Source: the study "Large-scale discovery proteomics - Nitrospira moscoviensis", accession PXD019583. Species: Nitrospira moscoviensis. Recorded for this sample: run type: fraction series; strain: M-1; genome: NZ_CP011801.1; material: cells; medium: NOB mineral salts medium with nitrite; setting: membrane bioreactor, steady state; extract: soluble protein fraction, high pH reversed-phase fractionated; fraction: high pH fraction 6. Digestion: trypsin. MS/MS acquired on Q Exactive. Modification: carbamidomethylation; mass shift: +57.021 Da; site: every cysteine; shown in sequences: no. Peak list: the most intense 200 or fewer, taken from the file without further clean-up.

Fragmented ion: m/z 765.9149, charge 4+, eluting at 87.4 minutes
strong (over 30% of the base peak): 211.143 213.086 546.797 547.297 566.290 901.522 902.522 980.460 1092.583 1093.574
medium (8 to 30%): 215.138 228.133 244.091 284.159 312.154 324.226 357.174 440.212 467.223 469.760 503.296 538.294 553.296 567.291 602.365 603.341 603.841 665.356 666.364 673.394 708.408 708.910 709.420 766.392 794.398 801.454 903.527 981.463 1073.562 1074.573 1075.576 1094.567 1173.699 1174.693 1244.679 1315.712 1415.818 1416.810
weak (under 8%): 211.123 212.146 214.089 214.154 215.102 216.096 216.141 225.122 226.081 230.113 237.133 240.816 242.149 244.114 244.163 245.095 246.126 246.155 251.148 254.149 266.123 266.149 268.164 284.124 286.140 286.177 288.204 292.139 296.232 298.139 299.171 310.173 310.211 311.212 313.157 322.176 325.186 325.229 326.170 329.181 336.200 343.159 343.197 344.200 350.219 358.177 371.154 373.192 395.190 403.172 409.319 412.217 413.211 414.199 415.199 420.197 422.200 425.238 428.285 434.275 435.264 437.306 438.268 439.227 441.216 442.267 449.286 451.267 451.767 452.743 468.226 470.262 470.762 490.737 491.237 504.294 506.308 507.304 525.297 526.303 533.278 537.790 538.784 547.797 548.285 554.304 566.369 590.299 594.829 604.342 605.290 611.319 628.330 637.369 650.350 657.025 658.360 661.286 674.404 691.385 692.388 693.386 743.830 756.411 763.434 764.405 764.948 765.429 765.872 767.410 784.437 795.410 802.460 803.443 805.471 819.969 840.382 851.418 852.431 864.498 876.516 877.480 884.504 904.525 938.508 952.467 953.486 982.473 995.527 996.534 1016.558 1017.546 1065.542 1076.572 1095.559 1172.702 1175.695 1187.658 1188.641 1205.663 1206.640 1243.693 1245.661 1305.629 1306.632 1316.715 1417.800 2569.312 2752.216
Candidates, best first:
* TDLHVVEGELPDVQLPLIPGHQAVGTVAR, probability 99%
Modifications: none
Precursor mass error: -3.2 ppm
Explained intensity: 59%
Backbone bonds with an ion: 17 of 28
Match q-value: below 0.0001
Species: Nitrospira moscoviensis
Measured neutral mass: 3059.630 Da
Stretches of unproven order: T1-H4, L10-D12, V13-L15, P16-L17, G25-V27, A28-R29
Matched peaks:
m/z 211.143: internal-LP
m/z 212.146: internal-LP+i
m/z 213.086: internal-PD
m/z 214.089: internal-PD+i
m/z 214.154: internal-QL-CO
m/z 215.102: internal-DV
m/z 228.133: internal-VQ
m/z 237.133: internal-HV
m/z 242.149: internal-QL
m/z 246.155: y2
m/z 251.148: internal-LH
m/z 266.123: internal-HQ
m/z 268.164: internal-IPG
m/z 286.140: internal-VEG
m/z 292.139: internal-PGH
m/z 299.171: internal-QAV
m/z 312.154: b3-H2O
m/z 313.157: b3-H2O+i
m/z 324.226: internal-LPL
m/z 325.229: internal-LPL+i
m/z 326.170: internal-LPD
m/z 329.181: internal-AVGT
m/z 336.200: internal-HVV
m/z 343.159: internal-DVQ
m/z 350.219: internal-LHV
m/z 420.197: internal-PGHQ
m/z 425.238: internal-LPDV
m/z 437.306: internal-LPLI
m/z 438.268: internal-VQLP
m/z 439.227: a4
m/z 440.212: internal-PDVQ
m/z 441.216: internal-PDVQ+i
m/z 449.286: internal-LHVV
m/z 467.223: b4
m/z 468.226: b4+i
m/z 469.760: y9^2
m/z 470.262: y9^2+i
m/z 470.762: y9^2+2i
m/z 490.737: b9^2
m/z 491.237: internal-PGHQA
m/z 503.296: y5
m/z 537.790: y11-H2O^2
m/z 538.294: y11-NH3^2
m/z 546.797: y11^2
m/z 547.297: y11^2+i
m/z 547.797: y11^2+2i
m/z 548.285: b5-H2O
m/z 553.296: internal-PDVQL
m/z 554.304: internal-PDVQL+i
m/z 566.290: b5
m/z 567.291: b5+i
m/z 590.299: internal-PGHQAV
m/z 594.829: y12-NH3^2
m/z 602.365: y6
m/z 603.341: y12^2
m/z 603.841: y12^2+i
m/z 604.342: y12^2+2i
m/z 650.350: internal-PDVQLP
m/z 665.356: b6
m/z 666.364: b6+i
m/z 673.394: y7
m/z 708.408: y14^2
m/z 708.910: y14^2+i
m/z 756.411: y22^3
m/z 784.437: y8-NH3
m/z 794.398: b7
m/z 801.454: y8
m/z 802.460: y8+i
m/z 819.969: y16-H2O^2
m/z 851.418: b8
m/z 938.508: y9
m/z 952.467: a9
m/z 980.460: b9
m/z 981.463: b9+i
m/z 982.473: b9+2i
m/z 995.527: y10
m/z 996.534: y10+i
m/z 1074.573: y11-H2O
m/z 1075.576: y11-H2O+i
m/z 1076.572: y11-H2O+2i
m/z 1092.583: y11
m/z 1187.658: y12-H2O
m/z 1188.641: y12-NH3
m/z 1205.663: y12
m/z 1305.629: b12
m/z 1306.632: b12+i
m/z 1415.818: y14
m/z 1416.810: y14+i